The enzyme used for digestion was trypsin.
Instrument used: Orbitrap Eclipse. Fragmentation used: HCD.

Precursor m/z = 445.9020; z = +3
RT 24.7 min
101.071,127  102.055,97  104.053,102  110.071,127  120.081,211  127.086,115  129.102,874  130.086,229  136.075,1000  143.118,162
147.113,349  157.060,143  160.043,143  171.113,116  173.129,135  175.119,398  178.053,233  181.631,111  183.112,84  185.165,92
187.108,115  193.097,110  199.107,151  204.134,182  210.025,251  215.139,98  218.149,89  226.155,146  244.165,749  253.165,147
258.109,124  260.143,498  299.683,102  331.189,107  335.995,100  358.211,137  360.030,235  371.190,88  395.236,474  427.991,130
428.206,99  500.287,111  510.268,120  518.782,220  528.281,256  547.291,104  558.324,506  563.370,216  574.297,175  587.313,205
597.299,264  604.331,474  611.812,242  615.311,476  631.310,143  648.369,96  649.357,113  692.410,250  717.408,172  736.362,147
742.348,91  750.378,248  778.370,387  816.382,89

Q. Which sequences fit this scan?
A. IREESYLSNPK
Estimated confidence: firm

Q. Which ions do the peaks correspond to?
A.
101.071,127[unknown]  102.055,97[Imm-E]  104.053,102[unknown]  110.071,127[unknown]  120.081,211[unknown]  127.086,115[b2-NH3++]  129.102,874[y1-H2O]  130.086,229[y1-NH3]  136.075,1000[Imm-Y]  143.118,162[unknown]
147.113,349[y1]  157.060,143[unknown]  160.043,143[unknown]  171.113,116[unknown]  173.129,135[unknown]  175.119,398[unknown]  178.053,233[unknown]  181.631,111[unknown]  183.112,84[unknown]  185.165,92[unknown]
187.108,115[unknown]  193.097,110[unknown]  199.107,151[unknown]  204.134,182[unknown]  210.025,251[unknown]  215.139,98[unknown]  218.149,89[unknown]  226.155,146[y2-H2O]  244.165,749[y2]  253.165,147[b2-NH3]
258.109,124[unknown]  260.143,498[unknown]  299.683,102[unknown]  331.189,107[unknown]  335.995,100[unknown]  358.211,137[y3]  360.030,235[unknown]  371.190,88[unknown]  395.236,474[unknown]  427.991,130[unknown]
428.206,99[y4-NH3]  500.287,111[unknown]  510.268,120[b4-H2O]  518.782,220[unknown]  528.281,256[b4]  547.291,104[unknown]  558.324,506[y5]  563.370,216[unknown]  574.297,175[unknown]  587.313,205[a5]
597.299,264[b5-H2O]  604.331,474[unknown]  611.812,242[y10++]  615.311,476[b5]  631.310,143[unknown]  648.369,96[unknown]  649.357,113[unknown]  692.410,250[unknown]  717.408,172[unknown]  736.362,147[unknown]
742.348,91[unknown]  750.378,248[a6]  778.370,387[b6]  816.382,89[unknown]